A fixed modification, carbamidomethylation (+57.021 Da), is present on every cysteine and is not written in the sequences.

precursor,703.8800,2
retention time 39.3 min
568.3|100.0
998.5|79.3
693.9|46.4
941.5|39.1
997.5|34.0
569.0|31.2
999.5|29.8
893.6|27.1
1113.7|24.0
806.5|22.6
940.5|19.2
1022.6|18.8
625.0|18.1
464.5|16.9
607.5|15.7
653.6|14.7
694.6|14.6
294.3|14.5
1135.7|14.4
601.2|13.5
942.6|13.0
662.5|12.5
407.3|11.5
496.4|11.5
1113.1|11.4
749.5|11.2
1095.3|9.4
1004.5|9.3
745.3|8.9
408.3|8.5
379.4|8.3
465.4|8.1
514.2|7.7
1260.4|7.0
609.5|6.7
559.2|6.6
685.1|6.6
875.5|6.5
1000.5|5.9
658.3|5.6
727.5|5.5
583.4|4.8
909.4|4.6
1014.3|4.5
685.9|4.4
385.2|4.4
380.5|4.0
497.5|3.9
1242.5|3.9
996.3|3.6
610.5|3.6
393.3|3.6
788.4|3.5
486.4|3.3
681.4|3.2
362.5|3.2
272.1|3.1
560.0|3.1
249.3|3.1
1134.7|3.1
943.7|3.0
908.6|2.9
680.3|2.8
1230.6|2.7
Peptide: SAILQ[Deamidated]SGSPTAVFK
Match probability: 0.99
Modified residues: deamidation on Q5
Formula: C63H103N15O21
Error: +0.1 ppm
Intensity explained: 37%
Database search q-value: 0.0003
Neutral mass: 1405.745 Da
Labelled peaks:
568.3|100.0 [y11++]
998.5|79.3 [n/a]
693.9|46.4 [n/a]
941.5|39.1 [n/a]
997.5|34.0 [n/a]
569.0|31.2 [n/a]
999.5|29.8 [n/a]
893.6|27.1 [y9]
1113.7|24.0 [b12]
806.5|22.6 [y8]
940.5|19.2 [n/a]
1022.6|18.8 [y10]
625.0|18.1 [y12++]
464.5|16.9 [y4]
607.5|15.7 [n/a]
653.6|14.7 [n/a]
694.6|14.6 [n/a]
294.3|14.5 [y2]
1135.7|14.4 [y11]
601.2|13.5 [n/a]
942.6|13.0 [n/a]
662.5|12.5 [y6]
407.3|11.5 [n/a]
496.4|11.5 [b5-H2O]
1113.1|11.4 [n/a]
749.5|11.2 [y7]
1095.3|9.4 [n/a]
1004.5|9.3 [n/a]
745.3|8.9 [n/a]
408.3|8.5 [n/a]
379.4|8.3 [n/a]
465.4|8.1 [n/a]
514.2|7.7 [n/a]
1260.4|7.0 [n/a]
609.5|6.7 [n/a]
559.2|6.6 [n/a]
685.1|6.6 [n/a]
875.5|6.5 [y9-H2O]
1000.5|5.9 [n/a]
658.3|5.6 [n/a]
727.5|5.5 [b8-H2O]
583.4|4.8 [b6-H2O]
909.4|4.6 [n/a]
1014.3|4.5 [n/a]
685.9|4.4 [n/a]
385.2|4.4 [b4]
380.5|4.0 [n/a]
497.5|3.9 [n/a]
1242.5|3.9 [n/a]
996.3|3.6 [n/a]
610.5|3.6 [n/a]
393.3|3.6 [y3]
788.4|3.5 [n/a]
486.4|3.3 [a5]
681.4|3.2 [n/a]
362.5|3.2 [n/a]
272.1|3.1 [n/a]
560.0|3.1 [n/a]
249.3|3.1 [n/a]
1134.7|3.1 [n/a]
943.7|3.0 [n/a]
908.6|2.9 [n/a]
680.3|2.8 [n/a]
1230.6|2.7 [n/a]

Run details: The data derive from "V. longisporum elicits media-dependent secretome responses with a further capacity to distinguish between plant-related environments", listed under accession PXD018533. Taxonomy: Verticillium longisporum. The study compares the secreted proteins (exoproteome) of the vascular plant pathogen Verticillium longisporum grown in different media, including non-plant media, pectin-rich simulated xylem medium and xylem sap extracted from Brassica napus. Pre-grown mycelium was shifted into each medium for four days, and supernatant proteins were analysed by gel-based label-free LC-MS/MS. Conditions of this sample: strain: Vl43; material: culture supernatant (exoproteome); medium: simulated xylem medium; time: 4 days in test medium after 4 days pre-culture. Protein cleavage by trypsin. The instrument in this experiment was LTQ Orbitrap Velos; ions were fragmented by CID. Fragment tolerance: 0.5 m/z.